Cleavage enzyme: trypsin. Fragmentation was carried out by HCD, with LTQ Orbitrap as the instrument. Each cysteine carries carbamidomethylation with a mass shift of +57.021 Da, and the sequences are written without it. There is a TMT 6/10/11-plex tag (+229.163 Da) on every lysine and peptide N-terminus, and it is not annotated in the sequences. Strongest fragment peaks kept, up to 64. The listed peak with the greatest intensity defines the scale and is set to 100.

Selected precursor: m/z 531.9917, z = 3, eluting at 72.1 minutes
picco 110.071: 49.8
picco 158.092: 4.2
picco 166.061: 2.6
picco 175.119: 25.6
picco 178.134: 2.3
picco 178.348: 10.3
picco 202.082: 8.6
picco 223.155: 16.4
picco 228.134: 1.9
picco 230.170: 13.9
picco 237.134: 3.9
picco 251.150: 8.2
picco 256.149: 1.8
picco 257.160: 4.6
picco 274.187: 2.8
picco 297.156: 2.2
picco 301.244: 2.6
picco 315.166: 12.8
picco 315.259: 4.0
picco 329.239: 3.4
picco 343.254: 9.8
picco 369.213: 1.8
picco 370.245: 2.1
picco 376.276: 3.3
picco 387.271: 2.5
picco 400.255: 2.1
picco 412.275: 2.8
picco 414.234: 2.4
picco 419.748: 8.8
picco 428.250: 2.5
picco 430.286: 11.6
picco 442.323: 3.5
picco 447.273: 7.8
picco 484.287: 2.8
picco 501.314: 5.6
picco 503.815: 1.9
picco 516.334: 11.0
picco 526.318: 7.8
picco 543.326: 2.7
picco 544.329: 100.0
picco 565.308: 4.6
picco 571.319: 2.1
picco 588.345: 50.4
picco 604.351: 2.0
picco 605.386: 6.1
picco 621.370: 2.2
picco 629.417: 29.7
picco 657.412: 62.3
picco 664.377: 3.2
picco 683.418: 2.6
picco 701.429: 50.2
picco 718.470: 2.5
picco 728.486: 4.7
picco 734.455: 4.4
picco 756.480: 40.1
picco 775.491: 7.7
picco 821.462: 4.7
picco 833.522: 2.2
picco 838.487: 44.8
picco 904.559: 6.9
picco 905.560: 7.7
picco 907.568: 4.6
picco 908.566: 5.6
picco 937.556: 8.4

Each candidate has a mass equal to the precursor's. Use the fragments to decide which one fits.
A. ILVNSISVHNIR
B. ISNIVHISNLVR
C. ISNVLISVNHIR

The answer is B.

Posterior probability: 0.99
Fragment annotation: 544.329 -> b3, 657.412 -> b4, 588.345 -> y5, 701.429 -> y6, 110.071 -> immonium H, 838.487 -> y7, 756.480 -> b5, 629.417 -> a4, 175.119 -> y1, 223.155 -> internal HI-CO, 230.170 -> whole tag, 315.166 -> internal SNI, 430.286 -> b2, 516.334 -> a3, 343.254 -> b1, 419.748 -> y7 2+, 202.082 -> internal SN, 937.556 -> y8, 251.150 -> internal HI, 447.273 -> b6 2+, 526.318 -> precursor-NH3 3+, 501.314 -> y4, 728.486 -> a5, 821.462 -> y7-NH3, 257.160 -> y2-NH3, 158.092 -> y1-NH3, 315.259 -> a1, 237.134 -> internal VH, 274.187 -> y2, 412.275 -> b2-H2O, 484.287 -> y4-NH3, 683.418 -> y6-H2O, 428.250 -> internal ISNL, 387.271 -> y3, 414.234 -> internal SNIV, 297.156 -> internal SNI-H2O, 571.319 -> y5-NH3, 370.245 -> y3-NH3, 604.351 -> b9 2+, 228.134 -> internal NI, 503.815 -> b7 2+